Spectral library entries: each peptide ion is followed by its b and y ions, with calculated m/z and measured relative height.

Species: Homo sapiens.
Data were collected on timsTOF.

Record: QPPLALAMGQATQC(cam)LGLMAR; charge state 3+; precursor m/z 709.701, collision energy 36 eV
```text
377.197;66 <y3>
410.712;33 <y7^2+>
490.281;24 <y4>
507.293;33 <b5>
525.265;42 <y9^2+>
547.302;98 <y5>
620.377;53 <b6>
660.386;56 <y6>
691.414;17 <b7>
810.905;55 <y15^2+>
820.417;31 <y7>
822.454;34 <b8>
879.476;51 <b9>
948.475;58 <y8>
951.492;55 <y18^2+>
1000.018;100 <y19^2+>
1007.534;18 <b10>
1049.523;31 <y9>
1120.560;39 <y10>
1179.619;23 <b12>
1305.640;40 <y12>
1307.678;36 <b13>
```

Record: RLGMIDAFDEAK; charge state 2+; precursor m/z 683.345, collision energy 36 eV
```text
218.150;52 <y2>
347.193;46 <y3>
458.254;52 <b4>
462.219;38 <y4>
571.338;62 <b5>
609.288;27 <y5>
680.325;59 <y6>
686.365;41 <b6>
757.403;100 <b7>
795.352;34 <y7>
904.471;45 <b8>
908.436;50 <y8>
1019.498;52 <b9>
1148.541;32 <b10>
1209.582;23 <y11>
1219.578;42 <b11>
```

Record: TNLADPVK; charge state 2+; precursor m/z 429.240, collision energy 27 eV
```text
216.098;42 <b2>
246.181;58 <y2>
329.182;55 <b3>
343.234;100 <y3>
458.261;58 <y4>
515.246;22 <b5>
529.298;30 <y5>
612.299;44 <b6>
642.382;89 <y6>
711.367;31 <b7>
756.425;51 <y7>
```

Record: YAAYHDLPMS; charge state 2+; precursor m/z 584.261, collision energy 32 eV
```text
235.108;16 <b2>
237.090;32 <y2>
306.145;20 <b3>
334.143;34 <y3>
447.227;27 <y4>
469.208;19 <b4>
562.254;13 <y5>
606.267;29 <b5>
699.313;35 <y6>
721.294;100 <b6>
834.378;57 <b7>
862.376;23 <y7>
931.431;26 <b8>
933.413;23 <y8>
1004.451;6 <y9>
1062.471;12 <b9>
```

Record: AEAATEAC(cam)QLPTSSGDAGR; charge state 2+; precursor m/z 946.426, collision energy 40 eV
```text
272.124;75 <b3>
303.178;32 <y3>
343.161;43 <b4>
475.226;75 <y5>
573.251;100 <b6>
644.289;51 <b7>
804.319;72 <b8>
847.390;59 <y9>
960.474;32 <y10>
1045.462;38 <b10>
1088.533;53 <y11>
1248.564;37 <y12>
1319.601;28 <y13>
1448.643;81 <y14>
```

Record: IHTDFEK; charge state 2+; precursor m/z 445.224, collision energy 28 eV
```text
251.150;30 <b2>
276.155;11 <y2>
423.224;24 <y3>
467.225;45 <b4>
538.251;22 <y4>
614.293;19 <b5>
639.298;100 <y5>
743.336;16 <b6>
776.357;21 <y6>
```

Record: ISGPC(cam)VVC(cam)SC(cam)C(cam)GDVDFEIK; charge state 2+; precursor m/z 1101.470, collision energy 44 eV
```text
389.239;79 <y3>
515.228;36 <b5>
614.297;70 <b6>
651.335;51 <y5>
713.365;26 <b7>
750.403;60 <y6>
865.430;100 <y7>
922.452;57 <y8>
960.428;64 <b9>
1329.545;47 <y11>
1452.537;42 <b13>
```

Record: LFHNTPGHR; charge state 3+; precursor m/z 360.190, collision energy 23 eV
```text
312.178;38 <y2>
369.199;46 <y3>
398.219;56 <b3>
409.704;73 <y7^2+>
466.252;100 <y4>
567.300;56 <y5>
613.309;24 <b5>
681.343;62 <y6>
767.383;45 <b7>
```

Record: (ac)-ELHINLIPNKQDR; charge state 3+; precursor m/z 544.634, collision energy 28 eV
```text
379.201;39 <y6^2+>
422.203;21 <b3>
535.287;54 <b4>
546.299;15 <y4>
605.849;11 <y10^2+>
649.330;13 <b5>
660.342;26 <y5>
674.378;35 <y11^2+>
757.395;100 <y6>
762.414;18 <b6>
870.479;25 <y7>
875.499;21 <b7>
```

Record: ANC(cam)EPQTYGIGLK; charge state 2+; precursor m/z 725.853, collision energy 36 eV
```text
317.218;65 <y3>
346.118;56 <b3>
430.302;30 <y4>
475.161;70 <b4>
487.324;50 <y5>
650.387;29 <y6>
700.272;44 <b6>
751.435;37 <y7>
801.320;25 <b7>
879.493;39 <y8>
964.383;18 <b8>
976.546;100 <y9>
1021.404;55 <b9>
1105.589;40 <y10>
1134.488;23 <b10>
1191.510;38 <b11>
1265.620;29 <y11>
```